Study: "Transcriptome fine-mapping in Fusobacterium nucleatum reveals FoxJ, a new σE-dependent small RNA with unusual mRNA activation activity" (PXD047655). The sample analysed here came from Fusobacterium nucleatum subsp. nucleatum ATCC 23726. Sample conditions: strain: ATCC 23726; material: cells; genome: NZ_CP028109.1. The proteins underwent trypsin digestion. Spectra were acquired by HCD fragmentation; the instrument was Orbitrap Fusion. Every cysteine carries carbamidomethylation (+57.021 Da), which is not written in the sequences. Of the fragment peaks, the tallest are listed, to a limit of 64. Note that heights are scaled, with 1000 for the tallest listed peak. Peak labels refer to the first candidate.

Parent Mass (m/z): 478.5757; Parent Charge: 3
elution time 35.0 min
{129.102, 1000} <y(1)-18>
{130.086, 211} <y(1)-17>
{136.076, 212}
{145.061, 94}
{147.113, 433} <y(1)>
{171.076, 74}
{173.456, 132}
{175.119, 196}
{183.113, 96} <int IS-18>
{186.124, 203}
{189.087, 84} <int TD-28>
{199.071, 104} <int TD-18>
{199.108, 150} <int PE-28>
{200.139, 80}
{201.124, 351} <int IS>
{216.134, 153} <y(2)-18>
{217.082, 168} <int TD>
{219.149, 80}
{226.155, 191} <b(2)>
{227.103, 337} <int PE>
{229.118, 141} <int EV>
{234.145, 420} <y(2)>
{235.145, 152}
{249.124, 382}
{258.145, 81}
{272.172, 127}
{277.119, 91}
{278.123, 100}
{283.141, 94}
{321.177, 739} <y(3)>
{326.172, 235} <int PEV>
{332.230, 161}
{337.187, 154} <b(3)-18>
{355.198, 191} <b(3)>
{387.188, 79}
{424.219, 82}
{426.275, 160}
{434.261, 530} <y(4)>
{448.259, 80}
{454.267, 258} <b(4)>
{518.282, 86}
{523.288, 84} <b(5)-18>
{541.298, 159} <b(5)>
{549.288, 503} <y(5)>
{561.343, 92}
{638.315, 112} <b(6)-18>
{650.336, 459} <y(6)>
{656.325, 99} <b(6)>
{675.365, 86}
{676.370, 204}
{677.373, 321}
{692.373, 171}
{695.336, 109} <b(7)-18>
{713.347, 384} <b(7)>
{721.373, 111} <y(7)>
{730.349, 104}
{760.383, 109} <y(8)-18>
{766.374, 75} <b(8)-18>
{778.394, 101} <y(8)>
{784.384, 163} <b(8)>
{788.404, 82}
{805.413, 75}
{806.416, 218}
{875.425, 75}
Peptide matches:
#1 KPEVSN[Deamidated]GATDISSK (confidence 0.99)
Modified residues: deamidation on N6
Chemical formula: C59H100N16O25
Monoisotopic mass: 1432.7046 Da
Precursor error: +0.5 ppm
Intensity explained: 67%
Taxon: Fusobacterium nucleatum
Neutral mass: 1432.705 Da
Order not shown by the fragments: K1-P2